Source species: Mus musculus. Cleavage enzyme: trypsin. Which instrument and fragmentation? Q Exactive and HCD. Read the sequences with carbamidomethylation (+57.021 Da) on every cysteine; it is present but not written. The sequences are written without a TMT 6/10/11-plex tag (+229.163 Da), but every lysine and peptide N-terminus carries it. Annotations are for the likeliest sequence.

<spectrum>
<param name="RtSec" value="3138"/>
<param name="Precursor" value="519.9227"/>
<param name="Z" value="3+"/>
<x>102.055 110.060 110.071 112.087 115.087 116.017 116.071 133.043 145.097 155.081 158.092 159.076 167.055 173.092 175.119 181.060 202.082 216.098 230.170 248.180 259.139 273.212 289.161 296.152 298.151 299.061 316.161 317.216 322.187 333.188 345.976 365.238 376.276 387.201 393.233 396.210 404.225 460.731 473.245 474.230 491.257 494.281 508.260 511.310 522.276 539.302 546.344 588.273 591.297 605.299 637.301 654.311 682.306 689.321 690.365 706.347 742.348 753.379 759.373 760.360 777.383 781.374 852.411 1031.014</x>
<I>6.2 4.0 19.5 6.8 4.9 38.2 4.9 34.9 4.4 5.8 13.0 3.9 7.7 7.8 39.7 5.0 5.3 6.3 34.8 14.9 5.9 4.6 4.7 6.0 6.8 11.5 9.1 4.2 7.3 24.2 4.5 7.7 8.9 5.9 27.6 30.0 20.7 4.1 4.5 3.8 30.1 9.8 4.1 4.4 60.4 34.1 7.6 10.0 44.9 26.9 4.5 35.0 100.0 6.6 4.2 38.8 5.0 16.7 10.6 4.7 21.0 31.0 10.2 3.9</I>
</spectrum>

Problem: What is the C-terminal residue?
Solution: Arginine (R)

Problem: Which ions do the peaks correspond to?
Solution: y1 +R = 175.119 | y3 +GT = 333.188 | y4 +A = 404.225 | y5 +S = 491.257 | y6 +N = 605.299 | y7 +T = 706.347 | y8 +A = 777.383 | b1 +Y = 393.233 | b2 +E = 522.276 | b3 +C = 682.306 | b4 +V = 781.374 | b5 +A = 852.411 | y1-17 = 158.092 | y2-17 = 259.139 | y3-17 = 316.161 | y4-17 = 387.201 | y5-18 = 473.245 | y5-17 = 474.230 | y6-17 = 588.273 | y7-17 = 689.321 | y8-18 = 759.373 | y8-17 = 760.360 | a1 = 365.238 | a2 = 494.281 | a3 = 654.311 | a4 = 753.379 | internal AT-28 = 145.097 | internal AT-18 = 155.081 | internal SA = 159.076 | internal AT = 173.092 | internal NS = 202.082 | internal TN = 216.098 | imm. E = 102.055 | imm. R-17 = 112.087 | imm. C(cam) = 133.043 | intact tag = 230.170

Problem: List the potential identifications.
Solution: YECVATNSAGTR (confidence 99%)

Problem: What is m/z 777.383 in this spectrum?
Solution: m/z 777.383 corresponds to y8, i.e. the last 8 residues (ATNSAGTR), charge 1+.

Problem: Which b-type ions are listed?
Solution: b1, b2, b3, b4 and b5.

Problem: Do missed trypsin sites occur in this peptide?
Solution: There are none.